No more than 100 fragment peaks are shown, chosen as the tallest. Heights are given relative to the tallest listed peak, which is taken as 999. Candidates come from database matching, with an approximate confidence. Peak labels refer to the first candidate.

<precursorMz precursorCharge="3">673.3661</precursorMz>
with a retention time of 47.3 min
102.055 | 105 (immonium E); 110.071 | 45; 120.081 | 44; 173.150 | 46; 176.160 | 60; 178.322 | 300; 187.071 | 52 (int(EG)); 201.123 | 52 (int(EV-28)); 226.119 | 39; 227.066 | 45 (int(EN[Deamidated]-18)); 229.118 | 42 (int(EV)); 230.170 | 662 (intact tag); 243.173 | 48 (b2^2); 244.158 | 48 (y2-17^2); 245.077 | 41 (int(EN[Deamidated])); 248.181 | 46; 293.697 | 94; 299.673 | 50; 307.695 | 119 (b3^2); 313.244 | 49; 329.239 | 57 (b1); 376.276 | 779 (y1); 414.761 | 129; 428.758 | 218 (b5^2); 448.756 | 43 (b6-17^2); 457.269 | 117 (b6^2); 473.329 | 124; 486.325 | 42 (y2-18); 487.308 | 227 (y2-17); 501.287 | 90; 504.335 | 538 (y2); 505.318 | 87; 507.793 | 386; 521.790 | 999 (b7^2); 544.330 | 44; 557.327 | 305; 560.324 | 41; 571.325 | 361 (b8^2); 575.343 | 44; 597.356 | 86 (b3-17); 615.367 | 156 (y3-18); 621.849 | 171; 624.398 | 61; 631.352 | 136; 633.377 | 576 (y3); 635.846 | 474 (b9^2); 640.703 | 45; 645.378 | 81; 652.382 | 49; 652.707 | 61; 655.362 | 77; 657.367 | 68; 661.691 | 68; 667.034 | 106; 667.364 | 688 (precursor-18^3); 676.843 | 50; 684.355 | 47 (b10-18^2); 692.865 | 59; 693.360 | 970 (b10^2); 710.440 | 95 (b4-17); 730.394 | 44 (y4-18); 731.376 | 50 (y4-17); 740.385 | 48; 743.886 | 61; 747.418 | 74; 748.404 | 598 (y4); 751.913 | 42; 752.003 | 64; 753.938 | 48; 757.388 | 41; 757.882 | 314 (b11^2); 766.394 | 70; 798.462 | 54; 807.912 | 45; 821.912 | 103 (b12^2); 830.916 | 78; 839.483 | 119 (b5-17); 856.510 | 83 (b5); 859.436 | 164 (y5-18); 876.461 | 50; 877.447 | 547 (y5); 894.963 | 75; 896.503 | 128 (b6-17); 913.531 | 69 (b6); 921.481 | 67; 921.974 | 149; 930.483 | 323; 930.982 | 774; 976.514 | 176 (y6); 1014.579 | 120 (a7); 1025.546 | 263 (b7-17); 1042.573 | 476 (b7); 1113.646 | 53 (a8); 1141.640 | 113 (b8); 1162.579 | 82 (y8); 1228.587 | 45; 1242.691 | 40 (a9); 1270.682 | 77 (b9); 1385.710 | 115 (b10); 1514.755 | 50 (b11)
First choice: [TMT6plex]-VRELEGEVEN[Deamidated]EQK[TMT6plex]
Reliability: 0.99
Other contenders: none close
Chemical formula: C80[13C]8H146N20[15N]2O31
Calculated monoisotopic mass: 2017.0733 Da
Error: +1.5 ppm
Share of listed intensity explained: 69%
Backbone bonds with an ion: 11 of 12
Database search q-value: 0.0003
Measured neutral mass: 2017.076 Da
Stretches of unproven order: L4-E5

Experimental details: The sample derives from Mus musculus. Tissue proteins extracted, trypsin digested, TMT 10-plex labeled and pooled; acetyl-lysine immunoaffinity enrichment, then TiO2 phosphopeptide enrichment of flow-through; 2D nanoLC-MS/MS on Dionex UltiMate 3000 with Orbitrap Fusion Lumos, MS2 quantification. Sample details: strain: C57BL/6J; material: quadriceps muscle; extract: TiO2 phosphopeptide enrichment (acetyl-lysine flow-through); sex: male; mixed groups: young, aged, aged + Corylin, pooled reference. The protein sample was treated with trypsin for digestion. Tandem mass spectra were obtained on Orbitrap Fusion Lumos.